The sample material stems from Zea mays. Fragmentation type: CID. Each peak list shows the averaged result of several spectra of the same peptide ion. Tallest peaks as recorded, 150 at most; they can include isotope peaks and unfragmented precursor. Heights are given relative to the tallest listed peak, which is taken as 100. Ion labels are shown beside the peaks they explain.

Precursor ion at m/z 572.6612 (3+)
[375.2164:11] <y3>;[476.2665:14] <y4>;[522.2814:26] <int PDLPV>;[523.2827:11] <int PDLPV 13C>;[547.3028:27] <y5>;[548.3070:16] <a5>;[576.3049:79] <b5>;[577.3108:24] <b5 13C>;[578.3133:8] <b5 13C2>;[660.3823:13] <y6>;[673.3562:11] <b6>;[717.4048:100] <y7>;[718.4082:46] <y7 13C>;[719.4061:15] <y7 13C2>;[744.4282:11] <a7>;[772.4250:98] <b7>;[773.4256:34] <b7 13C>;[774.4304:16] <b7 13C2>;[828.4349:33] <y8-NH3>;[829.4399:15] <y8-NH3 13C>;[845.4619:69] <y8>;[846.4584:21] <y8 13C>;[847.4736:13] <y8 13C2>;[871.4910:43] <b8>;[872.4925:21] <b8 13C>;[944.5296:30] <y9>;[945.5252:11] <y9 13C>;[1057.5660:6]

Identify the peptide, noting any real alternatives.
LHPDLPVVQGLATEVK (0.99)

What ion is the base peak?
The signal at m/z 717.4048 corresponds to y7, namely the last 7 residues (GLATEVK), charge 1+.

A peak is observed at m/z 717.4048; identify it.
The peak at m/z 717.4048 is assigned to y7, which represents the last 7 residues (GLATEVK), charge 1+.